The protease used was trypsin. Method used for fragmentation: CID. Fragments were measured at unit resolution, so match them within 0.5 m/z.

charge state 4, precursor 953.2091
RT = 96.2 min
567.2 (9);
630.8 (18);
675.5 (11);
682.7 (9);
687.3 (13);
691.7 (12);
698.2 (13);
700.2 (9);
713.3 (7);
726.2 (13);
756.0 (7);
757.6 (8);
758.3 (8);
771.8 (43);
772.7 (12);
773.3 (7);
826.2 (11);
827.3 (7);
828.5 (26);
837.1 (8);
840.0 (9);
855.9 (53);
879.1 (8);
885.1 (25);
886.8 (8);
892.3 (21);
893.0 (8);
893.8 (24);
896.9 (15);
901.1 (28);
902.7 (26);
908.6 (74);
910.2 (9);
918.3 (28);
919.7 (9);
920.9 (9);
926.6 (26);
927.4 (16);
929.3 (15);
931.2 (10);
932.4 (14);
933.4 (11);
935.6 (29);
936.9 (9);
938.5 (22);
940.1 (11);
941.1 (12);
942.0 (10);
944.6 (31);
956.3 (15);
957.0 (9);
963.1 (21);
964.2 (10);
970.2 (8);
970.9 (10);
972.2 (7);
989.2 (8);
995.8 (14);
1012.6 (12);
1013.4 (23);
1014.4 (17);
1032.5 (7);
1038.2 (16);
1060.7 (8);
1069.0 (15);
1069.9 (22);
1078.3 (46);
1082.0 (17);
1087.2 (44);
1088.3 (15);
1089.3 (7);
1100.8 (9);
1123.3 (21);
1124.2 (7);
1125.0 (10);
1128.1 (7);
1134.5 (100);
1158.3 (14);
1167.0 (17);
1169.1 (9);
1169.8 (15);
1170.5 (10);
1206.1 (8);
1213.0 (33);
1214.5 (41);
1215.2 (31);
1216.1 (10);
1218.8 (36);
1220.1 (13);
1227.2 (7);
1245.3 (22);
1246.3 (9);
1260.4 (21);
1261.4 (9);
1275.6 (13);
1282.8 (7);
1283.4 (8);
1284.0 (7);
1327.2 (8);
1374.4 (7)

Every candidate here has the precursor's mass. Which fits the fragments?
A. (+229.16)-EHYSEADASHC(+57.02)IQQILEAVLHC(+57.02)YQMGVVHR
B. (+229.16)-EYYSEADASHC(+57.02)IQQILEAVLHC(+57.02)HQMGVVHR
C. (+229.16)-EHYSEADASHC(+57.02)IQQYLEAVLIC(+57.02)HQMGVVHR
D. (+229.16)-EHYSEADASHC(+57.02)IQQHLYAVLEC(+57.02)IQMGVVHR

(B)
Matched b and y ions per candidate: 18 for A, 43 for B, 16 for C and 14 for D.

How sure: very high, 99%
Identified fragments: y19^2+ at 1134.5, y23^3+ at 908.6, y21^3+ at 855.9, y18^2+ at 1078.3, b7 at 1087.2, b11^2+ at 771.8, y20^2+ at 1214.5, b19^2+ at 1218.8, b5 at 901.1, b9 at 1245.3, y9 at 1123.3, y10 at 1260.4, y8 at 963.1, b13^2+ at 892.3, b7 isotope at 1088.3, b14^2+ at 956.3, b8 at 1158.3, b20^2+ at 1275.6, y6 at 698.2, b10^2+ at 691.7, y7 at 826.2, y8 isotope at 964.2, b9 isotope at 1246.3, y5 at 567.2, y10 isotope at 1261.4, y9 isotope at 1124.2, y7 isotope at 827.3